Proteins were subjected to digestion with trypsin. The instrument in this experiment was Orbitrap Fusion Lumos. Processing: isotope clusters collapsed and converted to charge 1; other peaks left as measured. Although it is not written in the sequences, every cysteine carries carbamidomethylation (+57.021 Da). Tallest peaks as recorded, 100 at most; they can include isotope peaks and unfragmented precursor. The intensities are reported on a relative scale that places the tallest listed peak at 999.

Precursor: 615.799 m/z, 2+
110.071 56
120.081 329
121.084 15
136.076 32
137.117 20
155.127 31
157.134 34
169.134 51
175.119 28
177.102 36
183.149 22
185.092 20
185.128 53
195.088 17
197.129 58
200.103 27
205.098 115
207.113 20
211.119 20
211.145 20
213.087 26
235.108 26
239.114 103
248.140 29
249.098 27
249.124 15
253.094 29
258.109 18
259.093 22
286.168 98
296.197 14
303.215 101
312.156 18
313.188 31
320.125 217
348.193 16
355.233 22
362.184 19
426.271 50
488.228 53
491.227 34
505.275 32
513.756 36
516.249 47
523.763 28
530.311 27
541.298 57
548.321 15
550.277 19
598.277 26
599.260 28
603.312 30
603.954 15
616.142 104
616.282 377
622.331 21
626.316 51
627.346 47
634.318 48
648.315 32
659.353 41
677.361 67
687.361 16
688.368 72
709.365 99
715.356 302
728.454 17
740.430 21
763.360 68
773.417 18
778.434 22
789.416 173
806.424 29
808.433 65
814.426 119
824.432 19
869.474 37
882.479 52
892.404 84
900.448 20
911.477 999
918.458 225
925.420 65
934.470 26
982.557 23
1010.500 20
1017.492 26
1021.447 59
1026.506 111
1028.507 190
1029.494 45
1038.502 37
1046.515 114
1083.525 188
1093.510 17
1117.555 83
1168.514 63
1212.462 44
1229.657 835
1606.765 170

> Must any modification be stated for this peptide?
Yes, specifically a heavy SILAC label on K11.

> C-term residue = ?
K = lysine.

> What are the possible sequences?
FGDPVVQSDMK[+8.0142]
Assignment confidence: secure, 99%
Other candidates: none close

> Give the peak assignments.
155.13 [y1 +K[+8.0142]], 286.17 [y2 +M], 488.23 [y4 +SD], 715.36 [y6 +VQ], 814.43 [y7 +V], 911.48 [y8 +P], 1026.51 [y9 +D], 513.76 [y9++], 1083.53 [y10 +G], 205.10 [b2 +FG], 320.13 [b3 +D], 516.25 [b5 +PV], 137.12 [y1-H2O], 598.28 [y5-H2O], 599.26 [y5-NH3], 177.10 [a2], 296.20 [int(PVV)], 312.16 [int(DPV)], 626.32 [int(PVVQSD)], 120.08 [immonium F], 121.08 [immonium F M+1]

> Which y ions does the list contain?
y1, y2, y4, y6, y7, y8, y9 and y10.

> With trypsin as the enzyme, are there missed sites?
None.